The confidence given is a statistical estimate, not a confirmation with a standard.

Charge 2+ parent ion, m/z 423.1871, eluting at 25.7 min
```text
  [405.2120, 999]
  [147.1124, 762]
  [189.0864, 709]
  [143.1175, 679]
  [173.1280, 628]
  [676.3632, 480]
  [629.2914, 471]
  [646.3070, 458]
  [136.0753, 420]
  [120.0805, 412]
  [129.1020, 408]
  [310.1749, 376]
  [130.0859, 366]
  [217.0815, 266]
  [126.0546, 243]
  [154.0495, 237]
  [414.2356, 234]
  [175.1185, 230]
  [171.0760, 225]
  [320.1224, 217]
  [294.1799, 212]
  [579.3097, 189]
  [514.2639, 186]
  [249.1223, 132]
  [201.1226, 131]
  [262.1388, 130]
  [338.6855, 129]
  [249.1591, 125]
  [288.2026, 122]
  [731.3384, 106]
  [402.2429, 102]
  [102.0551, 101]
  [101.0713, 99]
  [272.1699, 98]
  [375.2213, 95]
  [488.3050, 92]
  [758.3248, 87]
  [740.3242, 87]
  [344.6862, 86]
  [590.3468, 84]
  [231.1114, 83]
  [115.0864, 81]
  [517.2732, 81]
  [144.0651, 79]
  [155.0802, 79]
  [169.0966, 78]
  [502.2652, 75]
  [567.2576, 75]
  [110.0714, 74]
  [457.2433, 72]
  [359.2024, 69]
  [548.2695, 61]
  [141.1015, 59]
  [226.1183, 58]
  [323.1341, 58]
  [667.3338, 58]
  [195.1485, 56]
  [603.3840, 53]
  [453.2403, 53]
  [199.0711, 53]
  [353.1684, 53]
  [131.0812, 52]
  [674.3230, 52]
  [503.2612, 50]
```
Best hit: SEDGFYK
Est. probability: 99%
Could also be: none
PTMs: none | Formula: C38H52N8O14 | Calculated mass: 844.3603 Da | Intensity explained: 39% | Bonds covered: 5 of 6 | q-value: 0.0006 | Source protein: Autophagy-related protein 27 (Mp_5g09570, A0AAF6BGM6) | Organism: Marchantia polymorpha | Measured neutral mass: 844.360 Da
What each peak is:
| m/z | ion |
|---|---|
| 102.0551 | imm. E |
| 120.0805 | imm. F |
| 129.1020 | y1-H2O |
| 130.0859 | y1-NH3 |
| 136.0753 | imm. Y |
| 147.1124 | y1 |
| 189.0864 | a2 |
| 199.0711 | b2-H2O |
| 217.0815 | b2 |
| 249.1223 | y4-NH3²⁺ |
| 310.1749 | y2 |
| 320.1224 | internal DGF |
| 457.2433 | y3 |
| 514.2639 | y4 |
| 629.2914 | y5 |
| 740.3242 | y6-H2O |

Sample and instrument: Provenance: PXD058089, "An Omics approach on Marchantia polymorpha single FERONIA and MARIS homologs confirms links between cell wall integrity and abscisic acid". Source organism: Marchantia polymorpha. Sample conditions: run type: fraction series; material: thallus with rhizoids; pooled conditions: Tak-1, Tak-2, Mpfer-1, Mpmri-1; extract: strong cation exchange fractionation; fraction: SCX fraction 5. The sample was digested using trypsin. Spectra were acquired by HCD fragmentation; the instrument was Q Exactive Plus.